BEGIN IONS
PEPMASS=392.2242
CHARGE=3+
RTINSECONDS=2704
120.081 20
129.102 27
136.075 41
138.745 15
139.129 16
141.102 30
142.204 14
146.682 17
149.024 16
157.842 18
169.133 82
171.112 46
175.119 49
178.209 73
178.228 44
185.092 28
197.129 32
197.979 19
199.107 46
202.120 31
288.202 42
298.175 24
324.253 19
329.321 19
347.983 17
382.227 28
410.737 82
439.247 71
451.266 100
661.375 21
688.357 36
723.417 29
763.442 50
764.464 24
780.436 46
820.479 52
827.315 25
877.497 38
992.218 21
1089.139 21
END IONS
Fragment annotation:
* 175.119 = y1
* 288.202 = y2
* 451.266 = y3
* 780.436 = y5
* 877.497 = y6
* 439.247 = y6^2
* 199.107 = b2
* 298.175 = b3
* 171.112 = a2
* 136.075 = Imm-Y
Sequence: TPVPSK(+114.04)YIR [0.99]
Elemental formula: C53H87N15O15
Monoisotopic mass: 1173.6506 Da
Mass error: +0.1 ppm
Matched intensity: 35%
Cleavages seen: 6 of 8
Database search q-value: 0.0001
Precursor neutral mass: 1173.651 Da
Residues whose order the peaks leave open: T1-P2, S5-K6

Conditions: The sample analysed here came from Homo sapiens. Recorded for this sample: strain: HEK293T; material: cells; genotype: mysterin RING finger and ATPase mutant (H4014N/K2426A/K2775A) overexpression; extract: K-ε-GG ubiquitin remnant peptide enrichment. Digestion protease: trypsin. Acquisition: HCD on Orbitrap Fusion Lumos.